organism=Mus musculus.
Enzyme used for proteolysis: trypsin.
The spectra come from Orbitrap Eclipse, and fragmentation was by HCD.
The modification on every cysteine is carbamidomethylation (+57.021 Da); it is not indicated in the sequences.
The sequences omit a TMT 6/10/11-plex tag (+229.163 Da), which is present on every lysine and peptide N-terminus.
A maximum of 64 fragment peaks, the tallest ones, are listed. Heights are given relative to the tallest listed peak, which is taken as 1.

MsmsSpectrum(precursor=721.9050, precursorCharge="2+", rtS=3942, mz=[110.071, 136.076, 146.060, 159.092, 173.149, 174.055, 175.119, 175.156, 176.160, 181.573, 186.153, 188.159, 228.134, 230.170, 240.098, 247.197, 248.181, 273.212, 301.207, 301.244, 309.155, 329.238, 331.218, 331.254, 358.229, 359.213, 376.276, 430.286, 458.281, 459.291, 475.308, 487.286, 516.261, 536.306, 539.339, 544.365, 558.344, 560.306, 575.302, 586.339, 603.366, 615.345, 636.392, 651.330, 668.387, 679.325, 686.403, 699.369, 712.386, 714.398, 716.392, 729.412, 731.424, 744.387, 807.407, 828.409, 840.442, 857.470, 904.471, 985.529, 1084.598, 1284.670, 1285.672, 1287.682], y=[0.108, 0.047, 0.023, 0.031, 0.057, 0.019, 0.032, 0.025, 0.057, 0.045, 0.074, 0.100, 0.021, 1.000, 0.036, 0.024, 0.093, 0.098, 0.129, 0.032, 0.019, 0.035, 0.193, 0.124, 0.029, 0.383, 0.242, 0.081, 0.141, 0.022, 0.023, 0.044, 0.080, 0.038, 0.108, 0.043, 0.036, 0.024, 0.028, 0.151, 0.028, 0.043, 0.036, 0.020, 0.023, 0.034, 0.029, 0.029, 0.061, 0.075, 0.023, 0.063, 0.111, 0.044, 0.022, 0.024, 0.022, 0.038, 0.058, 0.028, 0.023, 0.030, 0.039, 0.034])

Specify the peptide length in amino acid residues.
Number of residues: 7.

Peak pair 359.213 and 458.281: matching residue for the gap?
That is a gap of 99.068, so it matches valine (V) (residue mass 99.068).

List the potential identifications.
* EVQQW[Trp->Kynurenin]YK, 90%

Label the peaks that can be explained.
136.076 is imm. Y; 159.092 is imm. W; 230.170 is tag ion; 331.218 is a1; 359.213 is b1; 376.276 is y1; 430.286 is a2; 458.281 is b2; 539.339 is y2; 558.344 is a3; 586.339 is b3; 686.403 is a4; 712.386 is y3-NH3; 714.398 is b4; 729.412 is y3; 840.442 is y4-NH3; 857.470 is y4; 904.471 is b5; 985.529 is y5; 1084.598 is y6

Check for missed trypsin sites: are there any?
No missed cleavages.

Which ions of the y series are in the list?
y1, y2, y3, y4, y5 and y6.

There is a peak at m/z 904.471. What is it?
m/z 904.471 is labelled b5, which refers to the first 5 residues (EVQQW), charge 1+.